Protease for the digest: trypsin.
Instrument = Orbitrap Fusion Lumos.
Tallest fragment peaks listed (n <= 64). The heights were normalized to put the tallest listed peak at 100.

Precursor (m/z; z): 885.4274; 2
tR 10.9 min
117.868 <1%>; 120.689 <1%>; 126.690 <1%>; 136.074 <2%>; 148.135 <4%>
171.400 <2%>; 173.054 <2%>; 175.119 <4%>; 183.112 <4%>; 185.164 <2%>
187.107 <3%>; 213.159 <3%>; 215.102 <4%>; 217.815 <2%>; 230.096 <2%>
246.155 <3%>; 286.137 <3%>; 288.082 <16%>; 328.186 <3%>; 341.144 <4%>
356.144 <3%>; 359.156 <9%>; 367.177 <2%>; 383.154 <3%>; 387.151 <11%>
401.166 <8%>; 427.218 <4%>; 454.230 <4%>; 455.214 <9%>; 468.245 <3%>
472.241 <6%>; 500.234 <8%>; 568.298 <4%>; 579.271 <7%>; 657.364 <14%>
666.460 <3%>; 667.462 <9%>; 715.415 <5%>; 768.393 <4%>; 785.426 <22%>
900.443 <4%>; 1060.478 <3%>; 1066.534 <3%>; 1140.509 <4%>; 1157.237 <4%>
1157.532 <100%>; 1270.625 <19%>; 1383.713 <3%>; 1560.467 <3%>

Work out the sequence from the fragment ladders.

Charge 2+ and m/z 885.4274 put the neutral mass of the precursor at 1768.840 Da.

y series from the C-terminal end, starting value H2O + H+ (19.018):
y1 175.119: +156.101 = R
y2 246.155: +71.036 = A
y ion 657.364: +411.209 = residues left unassigned
y ion 785.426: +128.062 = Q
y ion 900.443: +115.017 = D
y ion 1060.478: +160.035 = C(+57.02)
y ion 1157.532: +97.054 = P
y ion 1270.625: +113.093 = L/I
y ion 1383.713: +113.088 = L/I
The last y ion falls 386.13 short of MH+, which corresponds to residues left unassigned

From the N-terminus, the b series, with one proton (1.007) as its origin:
b2 173.054: +172.047 = perhaps D + G (order unknown)
b3 288.082: +115.028 = D
b4 387.151: +99.069 = V
b5 500.234: +113.083 = L/I

These singly charged ions give only part of the sequence: <172.047>DVLLPC[Carbamidomethyl]DQ<411.209>AR. L is written for L/I.

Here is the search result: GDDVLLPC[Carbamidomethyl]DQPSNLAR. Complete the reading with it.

GD weighs 172.048, for the gap of 172.047.
PSNL weighs 411.212, for the gap of 411.209.
The whole peptide comes to 1768.841 Da, against 1768.840 measured.

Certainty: 99%
Labelled peaks:
175.119	y1
246.155	y2
657.364	y6
785.426	y7
900.443	y8
1060.478	y9
1157.532	y10
579.271	y10 2+
1270.625	y11
1383.713	y12
173.054	b2
288.082	b3
387.151	b4
500.234	b5
768.393	y7-NH3
1140.509	y10-NH3
359.156	a4
472.241	a5
185.164	int VL-CO
187.107	int DV-CO
213.159	int VL
215.102	int DV
328.186	int DVL
341.144	int DQP